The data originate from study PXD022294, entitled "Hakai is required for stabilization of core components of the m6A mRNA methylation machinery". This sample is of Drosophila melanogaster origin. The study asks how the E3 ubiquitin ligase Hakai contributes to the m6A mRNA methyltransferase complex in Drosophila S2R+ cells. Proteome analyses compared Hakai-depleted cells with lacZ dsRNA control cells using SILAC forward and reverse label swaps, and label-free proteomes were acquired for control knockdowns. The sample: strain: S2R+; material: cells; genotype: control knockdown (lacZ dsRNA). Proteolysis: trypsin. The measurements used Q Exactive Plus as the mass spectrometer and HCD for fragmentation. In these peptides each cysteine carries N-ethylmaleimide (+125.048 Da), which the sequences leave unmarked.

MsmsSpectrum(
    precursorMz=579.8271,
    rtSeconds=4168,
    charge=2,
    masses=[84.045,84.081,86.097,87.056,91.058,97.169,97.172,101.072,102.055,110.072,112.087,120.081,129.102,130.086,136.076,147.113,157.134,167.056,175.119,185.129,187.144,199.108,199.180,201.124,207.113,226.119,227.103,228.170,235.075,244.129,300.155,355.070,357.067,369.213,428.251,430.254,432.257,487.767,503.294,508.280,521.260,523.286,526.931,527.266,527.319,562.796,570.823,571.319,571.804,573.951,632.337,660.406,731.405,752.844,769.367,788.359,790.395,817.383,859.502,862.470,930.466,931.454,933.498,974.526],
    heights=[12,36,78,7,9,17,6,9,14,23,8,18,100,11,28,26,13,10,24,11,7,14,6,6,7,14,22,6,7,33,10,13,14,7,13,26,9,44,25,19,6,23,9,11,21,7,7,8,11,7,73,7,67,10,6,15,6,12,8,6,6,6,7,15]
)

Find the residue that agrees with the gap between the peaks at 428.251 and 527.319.
The gap equals 99.068 and corresponds to valine (V), which has a residue mass of 99.068.

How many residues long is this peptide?
Length: 11 residues.

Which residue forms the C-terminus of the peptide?
That is arginine (R).

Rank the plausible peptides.
LADKVEASLGR (prob. 99%)

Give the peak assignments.
84.045: immonium E-H2O; 84.081: immonium K-NH3; 86.097: immonium L/I; 102.055: immonium E; 112.087: immonium R-NH3; 157.134: a2; 175.119: y1; 185.129: b2; 201.124: internal SL; 228.170: internal KV; 244.129: internal DK; 300.155: b3; 428.251: b4; 430.254: y8 2+; 432.257: y4; 487.767: y9 2+; 503.294: y5; 523.286: y10 2+; 527.319: b5; 570.823: prec-H2O 2+; 571.319: prec-NH3 2+; 632.337: y6; 731.405: y7; 859.502: y8; 974.526: y9

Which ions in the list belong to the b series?
b2, b3, b4 and b5.

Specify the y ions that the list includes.
y1, y4, y5, y6, y7, y8, y9 and y10.

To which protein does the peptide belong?
RE45833p (Fundc1, Q9VL16), residues 79 to 89.

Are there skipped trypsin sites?
Yes, 1: after K4.